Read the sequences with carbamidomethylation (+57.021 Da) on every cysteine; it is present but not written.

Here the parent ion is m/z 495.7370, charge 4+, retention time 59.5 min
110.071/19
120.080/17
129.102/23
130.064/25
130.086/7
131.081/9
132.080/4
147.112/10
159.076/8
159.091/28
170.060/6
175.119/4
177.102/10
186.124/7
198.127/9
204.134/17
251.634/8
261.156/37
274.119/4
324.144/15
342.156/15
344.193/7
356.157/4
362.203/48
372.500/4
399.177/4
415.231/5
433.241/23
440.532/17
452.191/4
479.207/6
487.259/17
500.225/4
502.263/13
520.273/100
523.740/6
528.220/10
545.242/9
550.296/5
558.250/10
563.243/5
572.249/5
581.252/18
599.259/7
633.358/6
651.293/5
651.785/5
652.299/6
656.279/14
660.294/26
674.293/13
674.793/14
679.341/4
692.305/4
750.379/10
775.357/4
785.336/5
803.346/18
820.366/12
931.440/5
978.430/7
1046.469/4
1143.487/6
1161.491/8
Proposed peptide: GFHGEQFKDDWLSATGGK
Est. probability: 99%
Also possible: none
Mods: none
Chemical formula: C89H126N24O28
Calculated mass: 1978.9173 Da
Precursor mass error: +0.8 ppm
Explained intensity: 73%
Bond coverage: 15 of 17
Protein: Uncharacterized protein (TGME49_266080, S8EZ69)
Location: 709-726
Taxon: Toxoplasma gondii
Residues whose order the peaks leave open: G1-H3
Fragment ions: y1 = 147.11 | y2 = 204.13 | y3 = 261.16 | y3 2+ = 131.08 | y4 = 362.20 | y5 = 433.24 | y6 = 520.27 | y7 = 633.36 | b3 = 342.16 | b4 = 399.18 | b5 = 528.22 | b6 = 656.28 | b7 = 803.35 | b8 = 931.44 | b9 = 1046.47 | b9 2+ = 523.74 | b10 = 1161.49 | b10 2+ = 581.25 | b11 2+ = 674.29 | y1-H2O = 129.10 | y1-NH3 = 130.09 | y2-H2O = 186.12 | y4-H2O = 344.19 | y5-H2O = 415.23 | y6-H2O = 502.26 | y6-H2O 2+ = 251.63 | b3-H2O = 324.14 | b7-H2O = 785.34 | b10-H2O = 1143.49 | b10-H2O 2+ = 572.25 | a2 = 177.10 | a5 = 500.23 | a7 = 775.36 | internal SA = 159.08 | internal HGEQ = 452.19 | Imm-H = 110.07 | Imm-F = 120.08 | Imm-W = 159.09 | b11 2+ isotope = 674.79

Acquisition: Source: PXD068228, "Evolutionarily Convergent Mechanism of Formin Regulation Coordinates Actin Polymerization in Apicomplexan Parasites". The sample was obtained from Toxoplasma gondii ME49. Conditions of this sample: strain: ME49; extract: in-gel tryptic digest. Proteins were subjected to digestion with trypsin. Spectra were acquired on Orbitrap Eclipse.